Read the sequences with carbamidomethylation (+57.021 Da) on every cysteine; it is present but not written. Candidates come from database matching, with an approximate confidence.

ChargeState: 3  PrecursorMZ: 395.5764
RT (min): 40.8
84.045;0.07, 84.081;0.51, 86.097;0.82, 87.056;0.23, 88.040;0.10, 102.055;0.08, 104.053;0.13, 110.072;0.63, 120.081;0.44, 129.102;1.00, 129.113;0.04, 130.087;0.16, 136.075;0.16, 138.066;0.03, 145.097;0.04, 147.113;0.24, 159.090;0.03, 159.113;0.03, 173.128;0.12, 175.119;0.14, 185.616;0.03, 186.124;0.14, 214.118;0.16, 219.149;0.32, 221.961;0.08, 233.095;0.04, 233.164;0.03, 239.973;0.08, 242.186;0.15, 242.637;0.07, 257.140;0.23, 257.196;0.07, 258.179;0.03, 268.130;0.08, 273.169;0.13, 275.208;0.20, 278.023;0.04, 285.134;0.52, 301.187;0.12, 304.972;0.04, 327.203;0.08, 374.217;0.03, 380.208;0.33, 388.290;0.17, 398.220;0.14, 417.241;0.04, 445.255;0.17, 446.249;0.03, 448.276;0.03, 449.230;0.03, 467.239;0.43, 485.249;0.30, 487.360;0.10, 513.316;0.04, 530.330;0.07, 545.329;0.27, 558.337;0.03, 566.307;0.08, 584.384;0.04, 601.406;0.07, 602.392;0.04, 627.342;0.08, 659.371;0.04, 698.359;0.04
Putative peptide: HFLSVNVLKK [almost certain]
Modified residues: none
Chemical formula: C56H93N15O13
Theoretical neutral mass: 1183.7077 Da
Precursor error: -0.3 ppm
Source protein: Beta-hexosaminidase (DPMN_038219, A0A9D4MGN2)
Residues: 213-222
Organism: Dreissena polymorpha
Precursor neutral mass: 1183.707 Da
Stretches of unproven order: H1-F2
Assignments:
  147.113 y1
  275.208 y2
  388.290 y3
  487.360 y4
  601.406 y5
  285.134 b2
  398.220 b3
  485.249 b4
  698.359 b6
  129.102 y1-H2O
  130.087 y1-NH3
  257.196 y2-H2O
  258.179 y2-NH3
  584.384 y5-NH3
  380.208 b3-H2O
  467.239 b4-H2O
  566.307 b5-H2O
  257.140 a2
  186.124 internal-VN-CO
  214.118 internal-VN
  242.186 internal-LK
  327.203 internal-NVL
  84.081 immonium K-NH3
  86.097 immonium L/I
  87.056 immonium N
  110.072 immonium H
  120.081 immonium F

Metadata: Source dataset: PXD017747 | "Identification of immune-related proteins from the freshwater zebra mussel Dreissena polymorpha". Sample species: Dreissena polymorpha. Protein cleavage by trypsin. Mass spectrometer: Q Exactive HF.